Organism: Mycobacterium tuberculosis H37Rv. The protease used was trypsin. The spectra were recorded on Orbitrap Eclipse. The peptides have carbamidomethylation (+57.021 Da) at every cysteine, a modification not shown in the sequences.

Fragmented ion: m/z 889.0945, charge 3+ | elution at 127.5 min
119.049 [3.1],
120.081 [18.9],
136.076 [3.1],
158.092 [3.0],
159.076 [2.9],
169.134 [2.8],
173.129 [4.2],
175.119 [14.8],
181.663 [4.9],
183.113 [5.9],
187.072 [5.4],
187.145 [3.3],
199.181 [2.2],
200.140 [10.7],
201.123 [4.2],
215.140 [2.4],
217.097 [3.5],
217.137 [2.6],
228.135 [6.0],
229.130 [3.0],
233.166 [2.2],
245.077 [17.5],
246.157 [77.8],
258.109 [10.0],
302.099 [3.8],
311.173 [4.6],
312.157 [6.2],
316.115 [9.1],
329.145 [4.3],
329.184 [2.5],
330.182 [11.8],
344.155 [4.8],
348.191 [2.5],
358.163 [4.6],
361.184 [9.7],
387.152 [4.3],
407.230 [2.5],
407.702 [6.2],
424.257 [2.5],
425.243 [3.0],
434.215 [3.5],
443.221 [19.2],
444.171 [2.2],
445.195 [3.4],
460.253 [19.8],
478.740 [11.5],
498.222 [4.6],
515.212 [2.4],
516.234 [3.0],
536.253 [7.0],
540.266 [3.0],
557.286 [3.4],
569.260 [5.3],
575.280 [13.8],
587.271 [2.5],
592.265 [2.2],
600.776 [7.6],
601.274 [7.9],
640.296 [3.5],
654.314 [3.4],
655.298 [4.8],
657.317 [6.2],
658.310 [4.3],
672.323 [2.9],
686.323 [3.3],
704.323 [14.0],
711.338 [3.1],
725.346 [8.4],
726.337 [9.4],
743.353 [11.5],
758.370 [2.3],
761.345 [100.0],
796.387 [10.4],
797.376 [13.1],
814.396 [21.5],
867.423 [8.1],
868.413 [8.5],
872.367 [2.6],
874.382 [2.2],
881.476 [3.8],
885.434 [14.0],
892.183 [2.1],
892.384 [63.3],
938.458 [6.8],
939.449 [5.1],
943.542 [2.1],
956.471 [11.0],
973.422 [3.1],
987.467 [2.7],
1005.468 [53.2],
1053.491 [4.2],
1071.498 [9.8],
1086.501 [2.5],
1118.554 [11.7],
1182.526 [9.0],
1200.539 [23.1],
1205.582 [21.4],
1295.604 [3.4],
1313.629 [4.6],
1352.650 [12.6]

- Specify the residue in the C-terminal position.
  R, that is, arginine.

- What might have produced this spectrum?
  QVTLDDAAAADELFSILMGEDVDAR 0.99

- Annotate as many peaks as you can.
  120.08 is immonium F, 158.09 is y1-NH3, 159.08 is int(DA-CO), 173.13 is int(VT-CO), 175.12 is y1, 183.11 is int(VT-H2O), 187.07 is int(DA), 187.15 is int(TL-CO), 200.14 is a2, 201.12 is int(VT), 215.14 is int(TL), 228.14 is b2, 229.13 is y2-NH3, 245.08 is int(DE), 246.16 is y2, 258.11 is int(DAA), 302.10 is int(DDA), 311.17 is b3-H2O, 312.16 is b3-NH3, 316.12 is int(ADE), 329.15 is int(DAAA), 329.18 is b3, 330.18 is int(LFS-H2O), 344.16 is y3-NH3, 348.19 is int(LFS), 358.16 is int(DEL), 361.18 is y3, 387.15 is int(AADE), 424.26 is b4-H2O, 425.24 is b4-NH3, 443.22 is y4-NH3, 445.20 is int(TLDD), 460.25 is y4, 540.27 is b5-NH3, 575.28 is y5, 654.31 is b6-H2O, 655.30 is b6-NH3, 672.32 is b6, 704.32 is y6, 725.35 is b7-H2O, 726.34 is b7-NH3, 743.35 is b7, 761.35 is y7, 796.39 is b8-H2O, 797.38 is b8-NH3, 814.40 is b8, 867.42 is b9-H2O, 868.41 is b9-NH3, 874.38 is y8-H2O, 885.43 is b9, 892.38 is y8, 938.46 is b10-H2O, 939.45 is b10-NH3, 956.47 is b10, 987.47 is y9-H2O, 1005.47 is y9, 1053.49 is b11-H2O, 1071.50 is b11, 1118.55 is y10, 1182.53 is b12-H2O, 1200.54 is b12, 1205.58 is y11, 1295.60 is b13-H2O, 1313.63 is b13, 1352.65 is y12

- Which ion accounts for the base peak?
  The signal at m/z 761.345 is annotated y7: the last 7 residues (GEDVDAR), charge 1+.

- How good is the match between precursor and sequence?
  Against the calculated m/z of 889.0936, the error is +1.0 ppm.